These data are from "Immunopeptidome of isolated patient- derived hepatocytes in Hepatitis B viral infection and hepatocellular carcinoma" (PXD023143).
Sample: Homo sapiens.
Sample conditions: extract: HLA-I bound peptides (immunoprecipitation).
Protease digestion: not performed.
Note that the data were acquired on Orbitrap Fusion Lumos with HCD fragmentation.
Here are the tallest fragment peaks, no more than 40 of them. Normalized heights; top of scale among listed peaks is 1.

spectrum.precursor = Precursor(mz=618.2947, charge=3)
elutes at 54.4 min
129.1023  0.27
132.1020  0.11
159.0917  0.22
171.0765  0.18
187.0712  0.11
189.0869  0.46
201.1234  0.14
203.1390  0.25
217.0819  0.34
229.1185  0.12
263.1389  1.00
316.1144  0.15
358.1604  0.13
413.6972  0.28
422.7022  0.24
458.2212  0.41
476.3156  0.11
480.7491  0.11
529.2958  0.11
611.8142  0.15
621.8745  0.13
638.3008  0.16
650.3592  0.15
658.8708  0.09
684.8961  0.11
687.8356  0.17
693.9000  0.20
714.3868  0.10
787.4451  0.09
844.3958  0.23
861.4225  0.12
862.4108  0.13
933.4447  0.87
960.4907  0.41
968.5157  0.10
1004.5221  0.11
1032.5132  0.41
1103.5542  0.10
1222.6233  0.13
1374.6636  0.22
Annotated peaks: y2 at 263.1389; y11 at 1222.6233; y11(2+) at 611.8142; b2 at 217.0819; b16(2+) at 844.3958; a2 at 189.0869; int(EGE) at 316.1144; int(EEV) at 358.1604
Leading candidate: SEGEEVPQDKAPSHVPF
Conf.: fairly high, 90%
Modifications: none; Formula: C81H121N21O29; Precursor error: -0.9 ppm; Explained intensity: 29%; Bond coverage: 4 of 16; Species: Homo sapiens; Measured neutral mass: 1851.862 Da; Residues the ladder does not order: S1-E2, G3-V6, P7-V15